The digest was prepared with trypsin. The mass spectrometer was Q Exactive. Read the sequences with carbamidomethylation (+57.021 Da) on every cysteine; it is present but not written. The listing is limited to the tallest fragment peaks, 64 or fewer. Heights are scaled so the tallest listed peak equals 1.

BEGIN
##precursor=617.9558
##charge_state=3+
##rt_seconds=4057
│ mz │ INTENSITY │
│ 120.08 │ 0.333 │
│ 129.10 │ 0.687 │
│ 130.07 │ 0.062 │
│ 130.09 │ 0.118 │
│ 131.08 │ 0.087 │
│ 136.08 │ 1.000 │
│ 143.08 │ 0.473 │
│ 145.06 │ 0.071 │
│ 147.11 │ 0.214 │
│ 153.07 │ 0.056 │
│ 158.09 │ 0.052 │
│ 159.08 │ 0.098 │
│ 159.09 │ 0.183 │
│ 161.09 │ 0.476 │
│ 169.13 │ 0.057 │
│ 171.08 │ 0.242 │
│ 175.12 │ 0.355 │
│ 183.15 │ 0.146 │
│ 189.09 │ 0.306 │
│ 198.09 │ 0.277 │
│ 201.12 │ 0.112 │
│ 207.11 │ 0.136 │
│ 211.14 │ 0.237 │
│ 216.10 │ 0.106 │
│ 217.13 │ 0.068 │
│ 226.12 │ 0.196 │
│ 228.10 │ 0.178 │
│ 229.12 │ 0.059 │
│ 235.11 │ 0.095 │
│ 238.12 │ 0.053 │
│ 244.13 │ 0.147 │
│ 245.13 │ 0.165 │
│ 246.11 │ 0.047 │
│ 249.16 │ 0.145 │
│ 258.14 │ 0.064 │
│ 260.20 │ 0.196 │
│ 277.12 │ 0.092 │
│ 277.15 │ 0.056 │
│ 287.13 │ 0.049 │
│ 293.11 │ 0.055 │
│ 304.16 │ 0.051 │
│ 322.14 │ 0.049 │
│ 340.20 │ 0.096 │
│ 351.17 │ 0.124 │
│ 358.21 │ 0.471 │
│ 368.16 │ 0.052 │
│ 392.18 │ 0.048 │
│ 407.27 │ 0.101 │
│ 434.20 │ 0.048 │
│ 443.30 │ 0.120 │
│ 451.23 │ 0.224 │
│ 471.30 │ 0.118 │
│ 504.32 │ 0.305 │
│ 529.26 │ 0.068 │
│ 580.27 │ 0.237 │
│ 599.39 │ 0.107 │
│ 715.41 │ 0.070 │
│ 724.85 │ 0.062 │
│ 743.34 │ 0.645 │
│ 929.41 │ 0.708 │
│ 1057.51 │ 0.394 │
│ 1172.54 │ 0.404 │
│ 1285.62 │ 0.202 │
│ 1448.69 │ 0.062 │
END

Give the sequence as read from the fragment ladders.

The precursor is at m/z 617.9558, its charge is 3+, and its neutral mass is 1850.846 Da.

Beginning at water plus a proton (19.018), read the y ions from the C-terminus:
y1 175.12: +156.10 = R
y2 304.16: +129.04 = E
y3 451.23: +147.07 = F
y4 580.27: +129.04 = E
y5 743.34: +163.07 = Y
y6 929.41: +186.07 = W
y7 1057.51: +128.10 = K
y8 1172.54: +115.03 = D
y9 1285.62: +113.08 = L/I
y10 1448.69: +163.07 = Y
Delta mass, final y ion to intact peptide (MH+): 403.16 = unidentified residues

Reading the b ions from the N-terminus, with a proton (1.007) as the start:
b2 189.09: +188.08 = a mass that would fit S + T
b3 246.11: +57.02 = G

b 246.11 plus y 1448.69 differs from the neutral mass plus two protons by 158.06 = a mass that would fit A + S, or G + T

These steps get as far as <188.08>G<158.06>YLDKWYEFER, leaving the gaps open. I and L are not distinguished.

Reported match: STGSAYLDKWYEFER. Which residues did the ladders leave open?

ST weighs 188.080, for the gap of 188.08.
SA weighs 158.069, for the gap of 158.06.
The whole peptide comes to 1850.848 Da, against 1850.846 measured.

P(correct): 0.99
Identified fragments: 120.08: Imm-F | 131.08: int(TG-CO) | 136.08: Imm-Y | 145.06: int(GS) | 158.09: y1-NH3 | 159.08: int(TG) | 159.09: Imm-W | 161.09: a2 | 171.08: b2-H2O | 175.12: y1 | 189.09: b2 | 198.09: int(GSA-H2O) | 201.12: int(LD-CO) | 207.11: int(AY-CO) | 216.10: int(GSA) | 226.12: y3++ | 228.10: b3-H2O | 229.12: int(LD) | 235.11: int(AY) | 244.13: int(DK) | 246.11: b3 | 249.16: int(YL-CO) | 277.12: int(EF) | 277.15: int(YL) | 287.13: y2-NH3 | 293.11: int(YE) | 304.16: y2 | 392.18: int(YLD) | 434.20: y3-NH3 | 451.23: y3 | 529.26: y7++ | 580.27: y4 | 724.85: y10++ | 743.34: y5 | 929.41: y6 | 1057.51: y7 | 1172.54: y8 | 1285.62: y9 | 1448.69: y10